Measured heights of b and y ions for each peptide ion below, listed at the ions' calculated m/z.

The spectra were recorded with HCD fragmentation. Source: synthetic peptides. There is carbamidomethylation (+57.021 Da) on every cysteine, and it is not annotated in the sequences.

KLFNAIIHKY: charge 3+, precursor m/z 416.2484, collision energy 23
182.081 100 y1
224.121 1 y3(2+)
280.663 3 y4(2+)
287.671 1 b5(2+)
310.176 3 y2
337.205 1 y5(2+)
344.213 1 b6(2+)
447.235 7 y3
503.279 6 y8(2+)
559.821 5 y9(2+)
560.319 17 y4
574.335 12 b5
673.403 2 y5
687.419 2 b6
858.483 1 y7

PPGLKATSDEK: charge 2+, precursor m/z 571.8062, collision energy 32
147.113 22 y1
195.113 3 b2
276.155 51 y2
365.218 5 b4
434.232 5 b9(2+)
474.753 7 y9(2+)
478.214 2 y4
493.313 7 b5
523.280 100 y10(2+)
579.262 5 y5
650.299 15 y6
665.398 2 b7
778.394 10 y7
867.457 70 b9
891.478 2 y8
948.500 13 y9
996.500 15 b10
1045.552 30 y10

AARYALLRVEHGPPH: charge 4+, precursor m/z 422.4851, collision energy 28
156.077 24 y1
175.595 3 y3(2+)
204.106 8 y4(2+)
231.627 1 b4(2+)
253.130 15 y2
267.145 2 b5(2+)
272.635 7 y5(2+)
299.183 2 b3
305.856 1 b8(3+)
310.163 1 y8(3+)
323.687 1 b6(2+)
337.156 1 y6(2+)
347.858 1 y9(3+)
350.182 16 y3
381.893 1 b10(3+)
385.552 2 y10(3+)
386.690 1 y7(2+)
407.204 38 y4
409.232 1 y11(3+)
427.579 45 b11(3+)
446.586 20 b12(3+)
458.280 4 b8(2+)
462.246 2 b4
463.586 1 y12(3+)
464.741 2 y8(2+)
478.937 11 b13(3+)
507.814 3 b9(2+)
511.288 1 b14(3+)
515.620 2 y13(3+)
521.283 9 y9(2+)
533.283 9 b5
539.299 9 y14(3+)
544.263 2 y5
572.335 100 b10(2+)
577.825 6 y10(2+)
613.344 1 y11(2+)
640.865 9 b11(2+)
646.367 3 b6
669.375 22 b12(2+)
694.875 1 y12(2+)

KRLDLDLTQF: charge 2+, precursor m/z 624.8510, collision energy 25
166.086 40 y1
294.145 29 y2
395.193 14 y3
427.758 10 b7(2+)
478.282 22 b8(2+)
508.277 3 y4
513.314 9 b4
542.311 100 b9(2+)
736.388 4 y6
741.425 38 b6
854.509 44 b7
955.557 53 b8
1083.616 15 b9

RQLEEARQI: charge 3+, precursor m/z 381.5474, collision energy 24
132.102 6 y1
199.629 2 b3(2+)
244.153 2 y4(2+)
260.160 1 y2
264.150 8 b4(2+)
285.167 79 b2
308.674 1 y5(2+)
328.672 2 b5(2+)
398.251 100 b3
416.262 16 y3
442.241 11 b7(2+)
487.299 57 y4
506.270 32 b8(2+)
527.294 43 b4
616.341 90 y5
656.336 15 b5
727.373 16 b6
745.384 14 y6

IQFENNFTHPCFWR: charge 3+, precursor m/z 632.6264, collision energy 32
175.119 7 y1
242.150 28 b2
361.198 5 y2
383.179 7 y5(2+)
389.218 2 b3
451.708 7 y6(2+)
502.232 2 y7(2+)
508.267 2 y3
575.766 6 y8(2+)
632.788 8 y9(2+)
668.297 5 y4
689.809 22 y10(2+)
754.330 15 y11(2+)
765.350 100 y5
827.865 48 y12(2+)
902.409 33 y6
1003.457 28 y7
1150.525 11 y8
1264.568 5 y9
1378.611 4 y10

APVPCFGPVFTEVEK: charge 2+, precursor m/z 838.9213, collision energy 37
147.113 11 y1
169.097 100 b2
268.166 12 b3
276.155 14 y2
365.218 2 b4
375.224 11 y3
474.755 2 y8(2+)
503.266 3 y9(2+)
504.266 8 y4
525.249 1 b5
605.314 17 y5
656.816 1 y11(2+)
672.317 1 b6
705.342 8 y12(2+)
729.339 4 b7
752.383 22 y6
803.403 1 y14(2+)
826.392 1 b8
851.451 2 y7
925.460 5 b9
948.504 17 y8
1005.525 26 y9
1072.528 1 b10
1152.594 19 y10
1173.576 1 b11
1302.619 1 b12
1312.624 9 y11
1409.677 15 y12
1508.745 1 y13